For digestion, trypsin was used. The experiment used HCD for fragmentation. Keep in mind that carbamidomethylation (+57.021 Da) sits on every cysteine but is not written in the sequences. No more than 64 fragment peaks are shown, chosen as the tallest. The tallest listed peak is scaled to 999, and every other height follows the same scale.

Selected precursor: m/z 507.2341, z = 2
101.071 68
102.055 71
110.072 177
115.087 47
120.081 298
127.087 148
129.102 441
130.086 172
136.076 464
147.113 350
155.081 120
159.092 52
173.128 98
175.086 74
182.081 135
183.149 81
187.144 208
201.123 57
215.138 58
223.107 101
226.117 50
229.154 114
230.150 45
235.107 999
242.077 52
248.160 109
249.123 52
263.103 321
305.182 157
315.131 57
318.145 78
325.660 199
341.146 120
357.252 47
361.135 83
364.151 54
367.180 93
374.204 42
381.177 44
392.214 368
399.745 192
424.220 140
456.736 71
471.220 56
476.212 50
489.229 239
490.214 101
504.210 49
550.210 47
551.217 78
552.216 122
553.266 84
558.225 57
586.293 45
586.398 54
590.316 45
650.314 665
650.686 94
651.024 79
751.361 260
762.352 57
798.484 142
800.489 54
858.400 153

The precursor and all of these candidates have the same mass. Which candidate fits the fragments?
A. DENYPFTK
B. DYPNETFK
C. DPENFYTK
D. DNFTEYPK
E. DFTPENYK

DFTPENYK, choice E.

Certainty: 98%
Explained peaks:
ion	m/z
Imm-E	102.055
Imm-F	120.081
y1-18	129.102
y1-17	130.086
Imm-Y	136.076
y1	147.113
a2	235.107
internal-FT	249.123
b2	263.103
y5^2	325.660
internal-PEN	341.146
b3	364.151
y6-18^2	367.180
y3	424.220
internal-PENY	504.210
y4	553.266
y5	650.314
y6	751.361